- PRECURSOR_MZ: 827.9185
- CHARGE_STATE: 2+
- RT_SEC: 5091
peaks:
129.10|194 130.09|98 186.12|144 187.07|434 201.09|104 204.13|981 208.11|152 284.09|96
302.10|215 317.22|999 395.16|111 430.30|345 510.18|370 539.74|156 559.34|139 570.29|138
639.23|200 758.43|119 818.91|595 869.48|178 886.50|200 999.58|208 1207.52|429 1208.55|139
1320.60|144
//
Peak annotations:
y(2) 204.13
y(3) 317.22
y(4) 430.30
y(5) 559.34
y(7) 758.43
y(8) 886.50
y(9) 999.58
y(1)-H2O 129.10
y(1)-NH3 130.09
y(2)-H2O 186.12
y(8)-NH3 869.48
b(2)-H2O 208.11
b(4)-NH3 395.16
b(5)-NH3 510.18
b(6)-NH3 639.23
b(11)-H2O 1207.52
b(12)-H2O 1320.60
p-H2O(2+) 818.91
internal-GE 187.07
internal-AE 201.09
internal-GED-H2O 284.09
internal-GED 302.10
Call: QPGEDELQQAEILGK [99%]
Formula: C70H115N19O27
Explained intensity: 94%
Bonds covered: 7 of 14

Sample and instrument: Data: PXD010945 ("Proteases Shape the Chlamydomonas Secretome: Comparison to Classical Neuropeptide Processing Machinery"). Taxon: Chlamydomonas reinhardtii. Recorded for this sample: material: soluble secretome of mating gametes; extract: SDS-PAGE gel slice, tryptic digest. Digestion of the proteins employed trypsin. Measurements were performed with Orbitrap Fusion as the instrument.